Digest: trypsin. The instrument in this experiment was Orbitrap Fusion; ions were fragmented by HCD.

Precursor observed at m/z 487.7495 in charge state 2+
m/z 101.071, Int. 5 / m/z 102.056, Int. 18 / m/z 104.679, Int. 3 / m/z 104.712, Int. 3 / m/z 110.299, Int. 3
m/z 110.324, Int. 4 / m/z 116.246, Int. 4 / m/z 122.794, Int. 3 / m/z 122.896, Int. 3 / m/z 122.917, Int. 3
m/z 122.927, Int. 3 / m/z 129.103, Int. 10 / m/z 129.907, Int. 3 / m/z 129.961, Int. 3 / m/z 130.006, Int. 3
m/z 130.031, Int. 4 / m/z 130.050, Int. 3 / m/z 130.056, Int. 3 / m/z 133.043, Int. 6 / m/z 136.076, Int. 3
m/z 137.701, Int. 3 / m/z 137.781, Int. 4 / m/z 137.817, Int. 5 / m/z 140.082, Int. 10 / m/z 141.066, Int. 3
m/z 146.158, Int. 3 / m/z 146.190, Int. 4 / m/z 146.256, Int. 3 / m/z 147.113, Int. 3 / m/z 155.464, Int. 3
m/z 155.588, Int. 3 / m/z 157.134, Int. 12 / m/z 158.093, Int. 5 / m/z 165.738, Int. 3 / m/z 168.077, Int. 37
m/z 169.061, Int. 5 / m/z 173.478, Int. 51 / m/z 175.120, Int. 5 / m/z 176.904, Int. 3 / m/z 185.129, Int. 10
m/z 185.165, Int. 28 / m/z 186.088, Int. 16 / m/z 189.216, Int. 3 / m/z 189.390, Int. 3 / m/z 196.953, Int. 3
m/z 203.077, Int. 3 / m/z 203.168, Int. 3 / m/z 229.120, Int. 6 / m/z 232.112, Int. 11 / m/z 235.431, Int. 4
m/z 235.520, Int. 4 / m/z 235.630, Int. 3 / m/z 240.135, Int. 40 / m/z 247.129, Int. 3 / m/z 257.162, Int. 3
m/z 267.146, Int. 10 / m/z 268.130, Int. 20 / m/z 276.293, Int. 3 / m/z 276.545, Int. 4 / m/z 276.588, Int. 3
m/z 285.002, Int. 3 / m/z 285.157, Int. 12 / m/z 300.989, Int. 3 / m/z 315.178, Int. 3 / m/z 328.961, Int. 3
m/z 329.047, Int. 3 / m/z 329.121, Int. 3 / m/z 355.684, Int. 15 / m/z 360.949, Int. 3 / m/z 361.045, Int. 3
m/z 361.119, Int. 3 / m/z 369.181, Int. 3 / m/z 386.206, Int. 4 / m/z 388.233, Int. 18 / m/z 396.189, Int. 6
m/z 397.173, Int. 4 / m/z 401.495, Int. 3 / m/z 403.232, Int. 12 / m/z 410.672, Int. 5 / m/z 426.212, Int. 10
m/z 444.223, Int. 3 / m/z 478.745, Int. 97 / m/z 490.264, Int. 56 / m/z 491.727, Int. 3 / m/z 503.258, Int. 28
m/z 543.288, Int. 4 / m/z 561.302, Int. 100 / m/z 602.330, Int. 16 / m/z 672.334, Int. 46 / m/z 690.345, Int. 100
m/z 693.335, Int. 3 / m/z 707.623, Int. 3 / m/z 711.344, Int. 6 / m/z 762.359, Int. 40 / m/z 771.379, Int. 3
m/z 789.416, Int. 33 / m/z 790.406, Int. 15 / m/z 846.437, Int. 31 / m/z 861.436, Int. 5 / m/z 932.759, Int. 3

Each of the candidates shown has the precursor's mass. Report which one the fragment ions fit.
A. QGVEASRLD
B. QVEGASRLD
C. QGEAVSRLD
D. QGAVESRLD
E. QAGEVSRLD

Choice A, QGVEASRLD.

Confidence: 99%
Ions assigned: 247.129 y2 | 403.232 y3 | 490.264 y4 | 561.302 y5 | 690.345 y6 | 789.416 y7 | 846.437 y8 | 186.088 b2 | 285.157 b3 | 229.120 y2-H2O | 386.206 y3-NH3 | 543.288 y5-H2O | 672.334 y6-H2O | 168.077 b2-H2O | 169.061 b2-NH3 | 267.146 b3-H2O | 268.130 b3-NH3 | 396.189 b4-H2O | 397.173 b4-NH3 | 711.344 b7-NH3 | 355.684 b7-H2O 2+ | 101.071 a1 | 158.093 a2 | 257.162 a3 | 478.745 parent-H2O 2+ | 315.178 int(ASR) | 444.223 int(EASR) | 102.056 imm. E